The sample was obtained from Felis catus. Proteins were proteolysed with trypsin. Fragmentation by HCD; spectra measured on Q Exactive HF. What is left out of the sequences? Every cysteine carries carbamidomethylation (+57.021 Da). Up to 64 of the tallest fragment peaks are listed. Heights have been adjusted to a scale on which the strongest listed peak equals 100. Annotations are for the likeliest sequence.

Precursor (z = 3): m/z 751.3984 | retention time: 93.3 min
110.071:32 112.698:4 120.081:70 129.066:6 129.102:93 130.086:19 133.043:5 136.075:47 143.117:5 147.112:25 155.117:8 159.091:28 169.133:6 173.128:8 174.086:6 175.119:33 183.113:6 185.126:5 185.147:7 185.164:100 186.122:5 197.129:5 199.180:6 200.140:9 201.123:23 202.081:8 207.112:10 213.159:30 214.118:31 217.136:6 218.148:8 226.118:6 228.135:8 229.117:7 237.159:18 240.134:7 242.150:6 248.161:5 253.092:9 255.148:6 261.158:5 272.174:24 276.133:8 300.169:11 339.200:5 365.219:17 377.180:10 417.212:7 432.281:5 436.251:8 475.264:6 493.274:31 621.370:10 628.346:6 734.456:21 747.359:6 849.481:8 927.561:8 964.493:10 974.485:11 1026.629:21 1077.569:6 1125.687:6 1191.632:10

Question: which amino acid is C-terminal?
Lysine, K.

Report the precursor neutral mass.
2251.173 Da, i.e. (m/z − 1.00728) × 3.

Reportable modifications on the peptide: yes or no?
No, there is none to report.

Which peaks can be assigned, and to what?
147.112 is y1 +K, 218.148 is y2 +A, 365.219 is y3 +F, 183.113 is y3^2, 436.251 is y4 +A, 493.274 is y5 +G, 621.370 is y6 +K, 734.456 is y7 +L, 849.481 is y8 +D, 964.493 is y9 +D, 1191.632 is y11 +NI, 213.159 is b2 +VL, 129.102 is y1-H2O, 130.086 is y1-NH3, 200.140 is y2-H2O, 201.123 is y2-NH3, 185.164 is a2, 129.066 is int(GA), 174.086 is int(NS-CO), 186.122 is int(KG), 202.081 is int(NS), 228.135 is int(LN), 229.117 is int(ID), 276.133 is int(GAF), 120.081 is imm. F

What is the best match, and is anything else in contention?
- VLNSFSDGLKNIDDLKGAFAK: 99%

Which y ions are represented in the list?
y1, y2, y3, y4, y5, y6, y7, y8, y9 and y11.